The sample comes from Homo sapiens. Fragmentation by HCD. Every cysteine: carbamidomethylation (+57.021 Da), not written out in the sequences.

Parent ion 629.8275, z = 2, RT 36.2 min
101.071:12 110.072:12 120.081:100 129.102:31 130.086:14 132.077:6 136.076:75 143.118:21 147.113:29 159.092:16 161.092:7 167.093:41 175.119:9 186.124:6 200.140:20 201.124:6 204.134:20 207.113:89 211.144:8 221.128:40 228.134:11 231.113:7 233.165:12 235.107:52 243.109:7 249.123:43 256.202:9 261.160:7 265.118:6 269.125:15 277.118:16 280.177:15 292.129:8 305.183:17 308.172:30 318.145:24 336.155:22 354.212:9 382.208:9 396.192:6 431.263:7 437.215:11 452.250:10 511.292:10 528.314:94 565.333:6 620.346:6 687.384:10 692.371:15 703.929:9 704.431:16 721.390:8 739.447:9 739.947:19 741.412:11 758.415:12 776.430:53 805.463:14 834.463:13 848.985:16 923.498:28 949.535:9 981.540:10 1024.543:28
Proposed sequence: AYTFFTPGNLK, probability 0.99
Mods: none; Mass error: +0.9 ppm; Intensity explained: 63%; Measured neutral mass: 1257.640 Da
Matched peaks:
| m/z | ion |
|---|---|
| 120.081 | F immonium |
| 528.314 | y5 |
| 207.113 | a2 |
| 136.076 | Y immonium |
| 776.430 | y7 |
| 235.107 | b2 |
| 249.123 | int. TF |
| 221.128 | int. TF-28 |
| 129.102 | y1-18 |
| 147.113 | y1 |
| 923.498 | y8 |
| 1024.543 | y9 |
| 318.145 | b3-18 |
| 336.155 | b3 |
| 200.140 | int. NL-28 |
| 269.125 | int. PGN |
| 130.086 | y1-17 |
| 758.415 | y7-18 |
| 228.134 | int. NL |
| 511.292 | y5-17 |
| 382.208 | int. PGNL |
| 231.113 | int. TF-18 |
| 431.263 | y4 |
| 396.192 | int. TFF |
| 265.118 | int. YT |